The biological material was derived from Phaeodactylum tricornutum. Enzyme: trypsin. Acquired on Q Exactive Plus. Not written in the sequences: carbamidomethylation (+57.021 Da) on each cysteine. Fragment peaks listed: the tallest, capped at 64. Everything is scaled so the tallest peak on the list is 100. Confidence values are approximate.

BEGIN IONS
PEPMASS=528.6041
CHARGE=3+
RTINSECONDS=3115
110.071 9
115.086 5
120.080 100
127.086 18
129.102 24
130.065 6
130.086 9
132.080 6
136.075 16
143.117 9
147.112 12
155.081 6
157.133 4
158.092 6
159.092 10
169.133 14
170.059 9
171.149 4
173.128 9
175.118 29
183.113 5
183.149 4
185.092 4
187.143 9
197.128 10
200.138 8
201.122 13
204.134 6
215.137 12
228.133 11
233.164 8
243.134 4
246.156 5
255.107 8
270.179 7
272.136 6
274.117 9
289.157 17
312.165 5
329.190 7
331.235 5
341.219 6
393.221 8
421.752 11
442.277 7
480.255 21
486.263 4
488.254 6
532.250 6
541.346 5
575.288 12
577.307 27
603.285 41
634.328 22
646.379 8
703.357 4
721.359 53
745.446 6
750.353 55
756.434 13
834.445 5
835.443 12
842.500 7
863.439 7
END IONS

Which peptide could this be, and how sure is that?
DRPYAFLSGPSFAR
Estimated confidence: 99%

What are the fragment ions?
y1 +R: 175.12
y2 +A: 246.16
y3 +F: 393.22
y4 +S: 480.26
y5 +P: 577.31
y5^2: 289.16
y6 +G: 634.33
y7 +S: 721.36
y8 +L: 834.45
b2 +DR: 272.14
b4 +PY: 532.25
b5 +A: 603.29
b6 +F: 750.35
b7 +L: 863.44
y1-NH3: 158.09
b2-NH3: 255.11
a5: 575.29
a7: 835.44
internal-GP-CO: 127.09
internal-GP: 155.08
internal-LS-CO: 173.13
internal-LS-H2O: 183.11
internal-PS: 185.09
internal-LS: 201.12
imm(F): 120.08
imm(Y): 136.08

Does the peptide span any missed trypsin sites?
Missed cleavages: none.

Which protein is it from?
Glycerol-3-phosphate dehydrogenase [NAD(+)] (PHATRDRAFT_8975, B7FQ11), residues 136 to 149.

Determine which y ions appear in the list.
y1, y2, y3, y4, y5, y6, y7 and y8.

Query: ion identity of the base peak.
The ion imm(F) accounts for m/z 120.080: the immonium ion of phenylalanine.